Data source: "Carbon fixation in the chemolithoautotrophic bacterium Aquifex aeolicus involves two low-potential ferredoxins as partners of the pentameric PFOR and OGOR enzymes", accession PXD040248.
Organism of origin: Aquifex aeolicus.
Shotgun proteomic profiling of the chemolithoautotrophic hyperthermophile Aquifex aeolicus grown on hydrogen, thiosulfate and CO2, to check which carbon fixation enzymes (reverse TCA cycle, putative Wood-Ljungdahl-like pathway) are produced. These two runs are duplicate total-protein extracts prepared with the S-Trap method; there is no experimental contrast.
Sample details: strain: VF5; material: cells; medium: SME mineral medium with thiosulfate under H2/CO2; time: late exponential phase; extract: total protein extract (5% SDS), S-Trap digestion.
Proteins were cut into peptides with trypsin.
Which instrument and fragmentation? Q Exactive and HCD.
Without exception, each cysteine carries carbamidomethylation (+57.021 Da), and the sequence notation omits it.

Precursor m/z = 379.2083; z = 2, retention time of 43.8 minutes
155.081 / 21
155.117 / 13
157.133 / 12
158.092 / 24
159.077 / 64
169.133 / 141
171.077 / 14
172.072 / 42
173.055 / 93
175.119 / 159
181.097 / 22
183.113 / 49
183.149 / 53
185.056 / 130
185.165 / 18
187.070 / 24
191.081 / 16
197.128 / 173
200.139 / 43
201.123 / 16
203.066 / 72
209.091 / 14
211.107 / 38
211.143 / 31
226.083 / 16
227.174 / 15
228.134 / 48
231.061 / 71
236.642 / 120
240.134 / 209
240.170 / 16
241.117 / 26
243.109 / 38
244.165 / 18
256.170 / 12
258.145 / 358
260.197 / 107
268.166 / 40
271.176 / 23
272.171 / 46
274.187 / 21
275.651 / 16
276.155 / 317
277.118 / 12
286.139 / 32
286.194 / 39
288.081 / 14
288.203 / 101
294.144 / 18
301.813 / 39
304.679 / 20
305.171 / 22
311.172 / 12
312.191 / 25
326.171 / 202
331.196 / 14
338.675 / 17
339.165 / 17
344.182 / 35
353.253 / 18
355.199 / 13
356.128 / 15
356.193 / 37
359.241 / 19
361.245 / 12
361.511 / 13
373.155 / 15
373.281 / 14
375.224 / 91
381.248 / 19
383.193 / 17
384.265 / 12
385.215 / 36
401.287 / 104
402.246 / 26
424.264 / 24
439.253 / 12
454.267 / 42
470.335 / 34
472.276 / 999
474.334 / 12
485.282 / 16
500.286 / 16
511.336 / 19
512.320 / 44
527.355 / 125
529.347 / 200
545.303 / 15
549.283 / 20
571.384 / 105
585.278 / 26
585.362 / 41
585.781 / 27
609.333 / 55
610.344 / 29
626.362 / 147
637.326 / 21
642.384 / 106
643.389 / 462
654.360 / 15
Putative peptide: N[Deamidated]GIPVEK, secure, 98%
Matched intensity: 38% | Backbone bonds with an ion: 5 of 6 | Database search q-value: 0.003 | Protein: Peptidoglycan associated lipoprotein (pal, O67903) | Organism: Aquifex aeolicus | Neutral mass: 756.402 Da
Ion assignments:
276.16  y2
375.22  y3
472.28  y4
236.64  y4++
585.36  y5
642.38  y6
173.06  b2
286.14  b3
383.19  b4
454.27  y4-H2O
258.15  a3
355.20  a4
268.17  int GIP
326.17  int PVE
439.25  int IPVE